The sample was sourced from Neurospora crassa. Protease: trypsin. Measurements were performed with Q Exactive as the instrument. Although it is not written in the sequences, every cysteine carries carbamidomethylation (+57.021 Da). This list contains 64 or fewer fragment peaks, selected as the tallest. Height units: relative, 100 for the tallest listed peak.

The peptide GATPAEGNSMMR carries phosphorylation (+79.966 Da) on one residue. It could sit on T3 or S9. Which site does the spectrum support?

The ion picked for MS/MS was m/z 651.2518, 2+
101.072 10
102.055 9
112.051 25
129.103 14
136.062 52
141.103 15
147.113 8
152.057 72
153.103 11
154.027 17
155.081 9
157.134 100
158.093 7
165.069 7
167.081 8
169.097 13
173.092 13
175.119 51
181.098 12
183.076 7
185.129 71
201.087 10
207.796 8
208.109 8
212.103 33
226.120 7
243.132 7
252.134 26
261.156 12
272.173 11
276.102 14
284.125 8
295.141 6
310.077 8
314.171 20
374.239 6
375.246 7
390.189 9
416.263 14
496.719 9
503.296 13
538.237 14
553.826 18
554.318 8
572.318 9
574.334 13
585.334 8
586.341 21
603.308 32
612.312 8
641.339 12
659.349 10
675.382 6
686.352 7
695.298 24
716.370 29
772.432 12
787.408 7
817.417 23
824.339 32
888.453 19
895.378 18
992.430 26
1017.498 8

T3, not S9, is consistent with y(6) at 695.298, y(7) at 824.339 and y(9) at 992.430. Modification site T3, peptide GAT[Phospho]PAEGNSMMR.

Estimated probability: 0.99
Fragment matches:
m/z 101.072: a(2)
m/z 102.055: imm E
m/z 158.093: y(1)-NH3
m/z 175.119: y(1)
m/z 212.103: b(3)-H3PO4
m/z 310.077: b(3)
m/z 496.719: y(9)^2
m/z 538.237: y(10)-H3PO4^2
m/z 695.298: y(6)
m/z 824.339: y(7)
m/z 895.378: y(8)
m/z 992.430: y(9)